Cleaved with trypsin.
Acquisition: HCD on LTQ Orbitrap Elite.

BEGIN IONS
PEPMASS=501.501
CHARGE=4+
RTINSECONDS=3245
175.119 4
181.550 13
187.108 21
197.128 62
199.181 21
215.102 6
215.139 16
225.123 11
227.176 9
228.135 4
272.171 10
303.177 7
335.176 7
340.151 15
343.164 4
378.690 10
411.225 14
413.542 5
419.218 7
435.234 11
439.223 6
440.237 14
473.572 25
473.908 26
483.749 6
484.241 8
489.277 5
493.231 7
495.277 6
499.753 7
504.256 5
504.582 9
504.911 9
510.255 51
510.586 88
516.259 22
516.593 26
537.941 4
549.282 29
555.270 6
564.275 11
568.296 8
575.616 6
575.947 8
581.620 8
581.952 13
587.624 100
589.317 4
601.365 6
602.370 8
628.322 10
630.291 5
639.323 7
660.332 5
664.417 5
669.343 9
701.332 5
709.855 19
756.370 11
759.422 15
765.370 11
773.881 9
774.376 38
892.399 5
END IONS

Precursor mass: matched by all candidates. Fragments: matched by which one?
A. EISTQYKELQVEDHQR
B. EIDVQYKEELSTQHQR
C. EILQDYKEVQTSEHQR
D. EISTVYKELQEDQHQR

(B)

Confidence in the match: 99%
Peak annotations: [(175.12, "y1+"), (303.18, "y2+"), (440.24, "y3+"), (568.30, "y4+"), (669.34, "y5+"), (335.18, "y5++"), (756.37, "y6+"), (378.69, "y6++"), (435.23, "y7++"), (499.75, "y8++"), (564.28, "y9++"), (628.32, "y10++"), (419.22, "y10+++"), (709.86, "y11++"), (473.57, "y11+++"), (773.88, "y12++"), (516.26, "y12+++"), (549.28, "y13+++"), (587.62, "y14+++"), (555.27, "y9-H2O++"), (765.37, "y12-NH3++"), (225.12, "b2-H2O+"), (340.15, "b3-H2O+"), (439.22, "b4-H2O+"), (215.14, "a2+"), (187.11, "int DV-CO"), (215.10, "int DV"), (228.14, "int VQ"), (343.16, "int DVQ"), (473.91, "y11+++ isotope"), (516.59, "y12+++ isotope")]